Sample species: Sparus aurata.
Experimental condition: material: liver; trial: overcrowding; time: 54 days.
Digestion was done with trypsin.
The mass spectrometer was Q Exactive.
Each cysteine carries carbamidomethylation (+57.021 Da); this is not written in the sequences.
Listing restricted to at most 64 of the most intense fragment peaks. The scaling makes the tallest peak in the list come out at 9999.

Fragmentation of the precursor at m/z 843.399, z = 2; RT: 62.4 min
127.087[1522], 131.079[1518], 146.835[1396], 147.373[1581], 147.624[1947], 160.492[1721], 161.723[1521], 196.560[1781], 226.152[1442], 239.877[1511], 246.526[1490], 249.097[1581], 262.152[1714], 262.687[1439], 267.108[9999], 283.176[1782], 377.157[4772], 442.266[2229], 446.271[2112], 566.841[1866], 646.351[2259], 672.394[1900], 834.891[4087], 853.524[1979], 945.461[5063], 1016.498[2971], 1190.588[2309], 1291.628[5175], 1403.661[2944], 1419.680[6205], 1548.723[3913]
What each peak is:
b2	267.108
y13	1419.680
y12	1291.628
b3-H2O	377.157
precursor-NH3 2+	834.891
y14	1548.723
y11	1190.588
y6	646.351
y4	446.271
y2	262.152
b2-H2O	249.097
Proposed sequence: HEQTGNMELAEALSR 0.99
Elemental formula: C68H112N22O26S
Monoisotopic mass: 1684.7839 Da
Intensity explained: 53%
Bonds covered: 7 of 14
Source protein: Dolichyl-diphosphooligosaccharide--protein glycosyltransferase 48 kDa subunit (DDOST, A0A671URB6)
Protein positions: 293-307
Organism: Sparus aurata
Neutral mass: 1684.783 Da